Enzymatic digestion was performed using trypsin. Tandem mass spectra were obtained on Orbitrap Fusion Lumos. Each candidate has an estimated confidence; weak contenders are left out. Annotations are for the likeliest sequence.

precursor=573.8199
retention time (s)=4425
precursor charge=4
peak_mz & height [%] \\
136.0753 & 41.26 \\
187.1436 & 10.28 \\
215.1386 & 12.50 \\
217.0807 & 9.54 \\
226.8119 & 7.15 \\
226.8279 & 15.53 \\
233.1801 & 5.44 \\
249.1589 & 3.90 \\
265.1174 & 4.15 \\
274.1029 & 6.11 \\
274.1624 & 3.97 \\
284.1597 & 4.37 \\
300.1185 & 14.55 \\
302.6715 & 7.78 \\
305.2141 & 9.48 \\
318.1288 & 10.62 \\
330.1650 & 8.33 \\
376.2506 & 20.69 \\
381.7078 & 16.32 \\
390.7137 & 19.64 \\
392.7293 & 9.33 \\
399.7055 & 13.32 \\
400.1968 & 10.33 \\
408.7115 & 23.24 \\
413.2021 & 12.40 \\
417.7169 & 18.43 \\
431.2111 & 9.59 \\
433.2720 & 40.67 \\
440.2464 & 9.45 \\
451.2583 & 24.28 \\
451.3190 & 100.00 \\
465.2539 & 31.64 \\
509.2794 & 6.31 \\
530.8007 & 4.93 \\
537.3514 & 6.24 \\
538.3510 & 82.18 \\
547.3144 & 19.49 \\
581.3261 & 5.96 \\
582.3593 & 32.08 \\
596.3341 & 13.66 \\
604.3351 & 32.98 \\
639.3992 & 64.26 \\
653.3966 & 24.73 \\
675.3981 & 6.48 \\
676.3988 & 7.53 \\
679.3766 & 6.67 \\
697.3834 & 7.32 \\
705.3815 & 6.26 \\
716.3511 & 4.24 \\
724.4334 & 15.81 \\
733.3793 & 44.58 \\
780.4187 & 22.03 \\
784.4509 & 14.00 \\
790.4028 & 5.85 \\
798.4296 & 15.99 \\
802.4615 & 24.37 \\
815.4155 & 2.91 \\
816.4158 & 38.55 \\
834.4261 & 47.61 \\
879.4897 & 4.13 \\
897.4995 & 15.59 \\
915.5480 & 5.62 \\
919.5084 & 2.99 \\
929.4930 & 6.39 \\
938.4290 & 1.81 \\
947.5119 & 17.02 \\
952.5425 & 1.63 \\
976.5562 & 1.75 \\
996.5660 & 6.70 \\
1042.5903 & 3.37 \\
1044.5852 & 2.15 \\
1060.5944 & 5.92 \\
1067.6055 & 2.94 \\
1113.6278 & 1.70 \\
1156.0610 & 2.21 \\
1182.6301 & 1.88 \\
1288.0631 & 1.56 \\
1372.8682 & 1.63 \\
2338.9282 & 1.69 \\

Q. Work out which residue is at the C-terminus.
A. Lysine, i.e. K.

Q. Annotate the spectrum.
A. 136.08 (Imm-Y); 187.14 (int. TI-CO); 215.14 (int. TI); 217.08 (int. SE); 265.12 (int. YT); 300.12 (int. TSE-H2O); 305.21 (cleaved tag); 318.13 (int. TSE); 330.17 (int. SEL); 376.25 (b1); 392.73 (y4-H2O++); 431.21 (int. LTSE); 433.27 (b2); 451.32 (y1); 538.35 (y2); 547.31 (b3); 604.34 (b4); 639.40 (y3); 705.38 (a5); 716.35 (b5-NH3); 733.38 (b5); 784.45 (y4-H2O); 802.46 (y4); 816.42 (b6-H2O); 834.43 (b6); 915.55 (y5); 929.49 (b7-H2O); 947.51 (b7); 1042.59 (b8-H2O); 1044.59 (y6); 1060.59 (b8)

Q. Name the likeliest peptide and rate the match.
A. [TMTpro]-AGNGETILTSELYTSK[TMTpro] (0.99)

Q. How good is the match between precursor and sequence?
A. The calculated m/z comes out at 573.8199, for an error of 0.0 ppm.

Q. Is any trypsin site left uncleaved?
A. Missed sites: 0.

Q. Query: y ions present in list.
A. y1, y2, y3, y4, y5 and y6.

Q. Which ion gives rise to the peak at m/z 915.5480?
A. m/z 915.5480 is due to y5, that is, the last 5 residues (LYTSK), charge 1+.